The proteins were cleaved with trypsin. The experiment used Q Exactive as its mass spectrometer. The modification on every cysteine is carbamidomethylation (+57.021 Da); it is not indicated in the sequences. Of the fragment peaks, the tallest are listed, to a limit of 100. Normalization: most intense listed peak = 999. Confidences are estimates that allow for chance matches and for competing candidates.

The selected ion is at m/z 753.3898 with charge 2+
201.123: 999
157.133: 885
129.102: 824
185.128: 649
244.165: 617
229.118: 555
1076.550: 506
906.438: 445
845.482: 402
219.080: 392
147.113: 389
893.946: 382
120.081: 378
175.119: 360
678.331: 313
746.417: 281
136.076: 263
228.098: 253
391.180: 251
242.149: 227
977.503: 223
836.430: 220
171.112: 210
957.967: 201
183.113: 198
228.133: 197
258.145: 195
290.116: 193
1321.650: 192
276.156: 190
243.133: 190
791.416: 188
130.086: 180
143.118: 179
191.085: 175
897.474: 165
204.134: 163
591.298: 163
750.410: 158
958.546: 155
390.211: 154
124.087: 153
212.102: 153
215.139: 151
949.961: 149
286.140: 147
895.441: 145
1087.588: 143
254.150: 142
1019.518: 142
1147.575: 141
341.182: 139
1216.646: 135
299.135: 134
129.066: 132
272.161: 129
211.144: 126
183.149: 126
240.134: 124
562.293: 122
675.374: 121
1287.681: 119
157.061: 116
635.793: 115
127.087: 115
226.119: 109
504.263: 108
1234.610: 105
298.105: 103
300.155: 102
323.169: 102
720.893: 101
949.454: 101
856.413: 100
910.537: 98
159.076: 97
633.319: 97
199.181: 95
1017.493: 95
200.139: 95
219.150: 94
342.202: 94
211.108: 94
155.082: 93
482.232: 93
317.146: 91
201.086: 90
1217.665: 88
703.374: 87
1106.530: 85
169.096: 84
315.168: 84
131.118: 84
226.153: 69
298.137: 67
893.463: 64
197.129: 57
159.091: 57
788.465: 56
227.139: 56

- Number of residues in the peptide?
  15 residues in total.

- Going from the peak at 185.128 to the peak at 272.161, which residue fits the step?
  The difference is 87.033, which corresponds to serine (S), residue mass 87.032.

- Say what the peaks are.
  {"y1": 147.113, "y2": 276.156, "y3": 391.180, "y4": 504.263, "y5": 591.298, "y6": 678.331, "y7": 791.416, "y8": 906.438, "y9": 1019.518, "y10": 1076.550, "y11": 1147.575, "y12": 1234.610, "y13": 1321.650, "b2": 185.128, "b3": 272.161, "y1-18": 129.102, "y1-17": 130.086, "y2-18": 258.145, "b3-18": 254.150, "b4-18": 341.182, "b10-18": 897.474, "a2": 157.133, "a3": 244.165, "int(AGI)": 242.149, "int(GID)": 286.140, "int(IDL)": 342.202}

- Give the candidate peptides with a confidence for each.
  ALSSAGIDLSSIDEK
ID confidence: very strong
Competing matches: none found

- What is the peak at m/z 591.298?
  That's y5 at m/z 591.298, in other words the last 5 residues (SIDEK), charge 1+.

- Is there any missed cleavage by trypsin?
  It has none.

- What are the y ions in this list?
  y1, y2, y3, y4, y5, y6, y7, y8, y9, y10, y11, y12 and y13.